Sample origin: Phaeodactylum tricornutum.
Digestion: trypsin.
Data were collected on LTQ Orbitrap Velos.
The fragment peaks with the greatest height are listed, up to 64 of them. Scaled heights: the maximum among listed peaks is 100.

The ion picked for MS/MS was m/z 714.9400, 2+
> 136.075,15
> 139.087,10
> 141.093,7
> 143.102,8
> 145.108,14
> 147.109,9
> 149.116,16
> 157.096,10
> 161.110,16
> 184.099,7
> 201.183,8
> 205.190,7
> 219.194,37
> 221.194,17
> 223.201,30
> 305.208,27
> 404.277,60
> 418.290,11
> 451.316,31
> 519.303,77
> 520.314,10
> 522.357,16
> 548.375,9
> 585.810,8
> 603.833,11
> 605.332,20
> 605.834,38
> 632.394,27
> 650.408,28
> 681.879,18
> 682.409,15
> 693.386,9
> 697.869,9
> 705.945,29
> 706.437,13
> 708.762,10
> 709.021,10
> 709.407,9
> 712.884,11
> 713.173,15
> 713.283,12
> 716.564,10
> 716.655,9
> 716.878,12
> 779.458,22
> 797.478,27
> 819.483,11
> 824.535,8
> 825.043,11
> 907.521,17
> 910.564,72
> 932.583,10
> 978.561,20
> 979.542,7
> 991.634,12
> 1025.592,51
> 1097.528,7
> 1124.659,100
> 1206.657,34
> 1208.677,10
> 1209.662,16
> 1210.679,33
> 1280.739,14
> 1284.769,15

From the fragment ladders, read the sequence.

A neutral mass of 1427.865 Da follows from the precursor at m/z 714.9400 with charge 2+.

y ladder as read from the C-terminus, with water plus a proton (19.018) as the base:
y1 451.316: +432.298 = K(+304.21)
y2 522.357: +71.041 = A
y ion 650.408: +128.051 = a gap that may be Q, or A + G (this step gives no order)
y ion 797.478: +147.070 = F
y ion 910.564: +113.086 = L/I
y ion 1025.592: +115.028 = D
Beyond the last y ion, up to the whole peptide (MH+): 403.28 = V with the terminal +304.21

b ions: N-terminus first, starting mass one proton (1.007):
b1 404.277: +403.270 = V with the terminal +304.21
b2 519.303: +115.026 = D
b3 632.394: +113.091 = L/I
b4 779.458: +147.064 = F
b ion 907.521: +128.063 = a gap that may be Q, or A + G (this step gives no order)
b ion 978.561: +71.040 = A
What remains between the final b ion and the whole peptide (MH+, less water)? 432.30 = K(+304.21)

That gives [+304.2054]-VDLF<gap 128.063>AK[+304.2054]; these steps do not settle the rest. Each L may be isoleucine.

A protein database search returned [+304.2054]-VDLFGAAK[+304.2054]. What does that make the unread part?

128.063: GA, 128.059 by calculation
Calculated mass 1427.860 Da; observed 1427.865 Da.

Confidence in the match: very high
Marked peaks:
mz,ion
404.277,b1
451.316,y1
519.303,b2
522.357,y2
632.394,b3
650.408,y4
705.945,precursor-18^2
706.437,precursor-17^2
779.458,b4
797.478,y5
907.521,b6
910.564,y6
978.561,b7
1025.592,y7